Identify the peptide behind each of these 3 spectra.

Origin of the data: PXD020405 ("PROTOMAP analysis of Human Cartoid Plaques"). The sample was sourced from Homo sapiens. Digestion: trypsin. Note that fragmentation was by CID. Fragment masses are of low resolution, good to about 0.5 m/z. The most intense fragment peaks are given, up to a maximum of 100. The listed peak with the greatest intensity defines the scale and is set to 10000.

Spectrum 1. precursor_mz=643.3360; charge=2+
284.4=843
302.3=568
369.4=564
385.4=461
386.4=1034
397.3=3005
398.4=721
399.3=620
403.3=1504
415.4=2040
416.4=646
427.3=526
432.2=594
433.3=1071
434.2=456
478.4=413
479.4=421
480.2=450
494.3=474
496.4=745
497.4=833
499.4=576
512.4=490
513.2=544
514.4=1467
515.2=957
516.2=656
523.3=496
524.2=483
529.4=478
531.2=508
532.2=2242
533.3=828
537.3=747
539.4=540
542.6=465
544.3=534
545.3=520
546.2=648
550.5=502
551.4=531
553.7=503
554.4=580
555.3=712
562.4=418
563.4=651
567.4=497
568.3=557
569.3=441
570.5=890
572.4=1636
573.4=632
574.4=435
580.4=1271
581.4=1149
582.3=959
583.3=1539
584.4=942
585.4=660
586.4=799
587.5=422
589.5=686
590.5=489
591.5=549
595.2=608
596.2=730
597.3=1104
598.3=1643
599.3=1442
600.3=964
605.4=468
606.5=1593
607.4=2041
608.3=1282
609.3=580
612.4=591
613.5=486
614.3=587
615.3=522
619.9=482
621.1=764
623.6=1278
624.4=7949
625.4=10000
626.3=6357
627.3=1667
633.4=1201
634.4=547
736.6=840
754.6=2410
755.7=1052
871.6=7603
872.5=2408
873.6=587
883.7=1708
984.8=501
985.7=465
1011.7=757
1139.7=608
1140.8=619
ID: TLSLPELEQQQ (very high, 98%)
Formula: C55H92N14O21
Species: Homo sapiens
Precursor neutral mass: 1284.657 Da
Peptide ends: one end was not made by the enzyme
Stretches of unproven order: T1-S3, E6-L7
Peak labels: 284.4 = b3-H2O, 302.3 = b3, 386.4 = y3-NH3, 397.3 = b4-H2O, 398.4 = b4-H2O isotope, 403.3 = y3, 415.4 = b4, 416.4 = b4 isotope, 494.3 = b5-H2O, 512.4 = b5, 514.4 = y4-H2O, 532.2 = y4, 533.3 = y4 isotope, 623.6 = b6-H2O, 736.6 = b7-H2O, 754.6 = b7, 755.7 = b7 isotope, 871.6 = y7, 872.5 = y7 isotope, 883.7 = b8, 1011.7 = b9, 1139.7 = b10

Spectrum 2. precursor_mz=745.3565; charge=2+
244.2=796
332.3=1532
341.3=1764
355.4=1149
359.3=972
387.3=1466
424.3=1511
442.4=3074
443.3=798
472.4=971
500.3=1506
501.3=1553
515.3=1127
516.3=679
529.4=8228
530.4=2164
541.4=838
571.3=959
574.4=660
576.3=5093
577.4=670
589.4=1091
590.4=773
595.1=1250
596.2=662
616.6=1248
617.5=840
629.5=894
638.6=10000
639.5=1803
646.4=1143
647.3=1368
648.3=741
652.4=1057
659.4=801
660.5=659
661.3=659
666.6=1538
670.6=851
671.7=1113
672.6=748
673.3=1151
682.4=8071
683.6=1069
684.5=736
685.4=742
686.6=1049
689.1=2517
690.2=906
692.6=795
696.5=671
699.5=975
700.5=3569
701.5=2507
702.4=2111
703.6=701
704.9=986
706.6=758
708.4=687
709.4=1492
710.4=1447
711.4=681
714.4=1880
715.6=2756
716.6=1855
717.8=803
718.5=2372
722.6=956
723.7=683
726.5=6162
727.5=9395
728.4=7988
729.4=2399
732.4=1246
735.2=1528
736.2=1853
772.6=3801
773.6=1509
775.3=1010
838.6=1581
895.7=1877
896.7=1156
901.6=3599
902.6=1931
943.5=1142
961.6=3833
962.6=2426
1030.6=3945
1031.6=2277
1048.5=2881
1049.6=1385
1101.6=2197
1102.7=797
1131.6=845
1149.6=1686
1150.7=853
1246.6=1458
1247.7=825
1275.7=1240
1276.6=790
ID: ITC(+71.04)AEEGWSPTPK (high, 90%)
Formula: C65H100N16O22S
Species: Homo sapiens
Precursor neutral mass: 1488.698 Da
Stretches of unproven order: P10-T11, P12-K13
Peak labels: 244.2 = y2, 442.4 = y4, 529.4 = y5, 530.4 = y5 isotope, 571.3 = b5-H2O, 589.4 = b5, 638.6 = y11^2, 689.1 = y12^2, 700.5 = b6-H2O, 715.6 = y6, 718.5 = b6, 772.6 = y7, 773.6 = y7 isotope, 901.6 = y8, 902.6 = y8 isotope, 943.5 = b8-H2O, 961.6 = b8, 962.6 = b8 isotope, 1030.6 = y9, 1031.6 = y9 isotope, 1048.5 = b9, 1049.6 = b9 isotope, 1101.6 = y10, 1102.7 = y10 isotope, 1246.6 = b11, 1247.7 = b11 isotope, 1275.7 = y11, 1276.6 = y11 isotope

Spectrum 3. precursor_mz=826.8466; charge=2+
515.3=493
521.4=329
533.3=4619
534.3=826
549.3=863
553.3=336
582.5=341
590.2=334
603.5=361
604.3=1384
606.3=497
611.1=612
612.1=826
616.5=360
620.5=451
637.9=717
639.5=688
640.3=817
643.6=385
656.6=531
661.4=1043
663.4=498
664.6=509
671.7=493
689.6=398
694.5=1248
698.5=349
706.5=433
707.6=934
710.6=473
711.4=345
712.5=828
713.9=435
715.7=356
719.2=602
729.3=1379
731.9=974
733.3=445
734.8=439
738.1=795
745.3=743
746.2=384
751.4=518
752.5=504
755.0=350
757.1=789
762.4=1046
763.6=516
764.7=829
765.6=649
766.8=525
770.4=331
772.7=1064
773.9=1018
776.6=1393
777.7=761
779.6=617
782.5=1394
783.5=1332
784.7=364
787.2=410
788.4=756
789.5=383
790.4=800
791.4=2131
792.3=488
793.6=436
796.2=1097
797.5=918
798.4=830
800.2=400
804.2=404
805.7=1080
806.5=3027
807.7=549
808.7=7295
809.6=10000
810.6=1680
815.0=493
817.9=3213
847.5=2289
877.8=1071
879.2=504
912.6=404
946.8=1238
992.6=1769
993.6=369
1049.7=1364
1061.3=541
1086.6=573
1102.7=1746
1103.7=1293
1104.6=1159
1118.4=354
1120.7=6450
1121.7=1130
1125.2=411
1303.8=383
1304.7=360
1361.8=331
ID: YC(+57.02)PQGTVADGAPSGTGD (very high, 99%)
Formula: C67H101N19O28S
Species: Homo sapiens
Precursor neutral mass: 1651.679 Da
Peptide ends: one end was not made by the enzyme
Stretches of unproven order: Y1-Q4, P12-G14, T15-D17
Peak labels: 515.3 = y6-H2O, 521.4 = a4, 533.3 = y6, 534.3 = y6 isotope, 549.3 = b4, 604.3 = y7, 606.3 = b5, 661.4 = y8, 707.6 = b6, 776.6 = y9, 777.7 = y9 isotope, 806.5 = b7, 817.9 = precursor-H2O^2, 847.5 = y10, 946.8 = y11, 992.6 = b9, 993.6 = b9 isotope, 1049.7 = b10, 1086.6 = y13-H2O, 1102.7 = b11-H2O, 1103.7 = b11-H2O isotope, 1120.7 = b11, 1121.7 = b11 isotope, 1361.8 = b14